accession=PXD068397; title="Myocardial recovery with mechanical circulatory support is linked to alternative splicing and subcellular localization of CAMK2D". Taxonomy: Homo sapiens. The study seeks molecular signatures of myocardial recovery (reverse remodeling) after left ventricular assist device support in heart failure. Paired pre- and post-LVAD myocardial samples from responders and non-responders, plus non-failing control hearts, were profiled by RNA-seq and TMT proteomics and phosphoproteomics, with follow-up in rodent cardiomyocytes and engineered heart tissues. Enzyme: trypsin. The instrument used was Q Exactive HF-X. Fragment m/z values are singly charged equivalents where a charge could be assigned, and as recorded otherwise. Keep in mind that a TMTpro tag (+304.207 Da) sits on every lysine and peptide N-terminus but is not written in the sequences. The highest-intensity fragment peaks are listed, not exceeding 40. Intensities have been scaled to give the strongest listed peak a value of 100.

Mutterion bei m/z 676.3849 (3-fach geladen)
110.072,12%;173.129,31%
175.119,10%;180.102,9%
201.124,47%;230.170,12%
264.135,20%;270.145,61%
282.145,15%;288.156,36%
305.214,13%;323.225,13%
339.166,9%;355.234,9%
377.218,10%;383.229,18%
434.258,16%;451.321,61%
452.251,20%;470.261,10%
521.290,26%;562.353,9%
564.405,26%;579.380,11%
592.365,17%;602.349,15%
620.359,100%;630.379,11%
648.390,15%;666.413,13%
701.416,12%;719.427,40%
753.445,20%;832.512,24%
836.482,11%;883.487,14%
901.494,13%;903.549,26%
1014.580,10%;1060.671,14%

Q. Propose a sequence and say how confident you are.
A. ESVPPSIIM[Oxidation]SSQK
Estimated probability: 99%

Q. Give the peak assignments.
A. 620.359 -> b3; 451.321 -> y1; 201.124 -> int SI; 173.129 -> int SI-CO; 521.290 -> b2; 264.135 -> int PPS-H2O; 753.445 -> y4; 592.365 -> a3; 434.258 -> b1; 602.349 -> b3-H2O; 282.145 -> int PPS; 883.487 -> b6-H2O; 666.413 -> y3; 901.494 -> b6; 305.214 -> tag ion; 579.380 -> y2; 836.482 -> y5-CH4SO; 1014.580 -> b7; 562.353 -> y2-NH3

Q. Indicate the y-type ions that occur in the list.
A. y1, y2, y3 and y4.

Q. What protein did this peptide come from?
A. NADH dehydrogenase [ubiquinone] 1 alpha subcomplex subunit 7 (NDUFA7, O95182), residues 62 to 74.

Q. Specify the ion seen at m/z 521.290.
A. The annotation at m/z 521.290 is b2, which stands for the first 2 residues (ES), charge 1+.

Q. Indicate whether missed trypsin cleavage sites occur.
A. None present.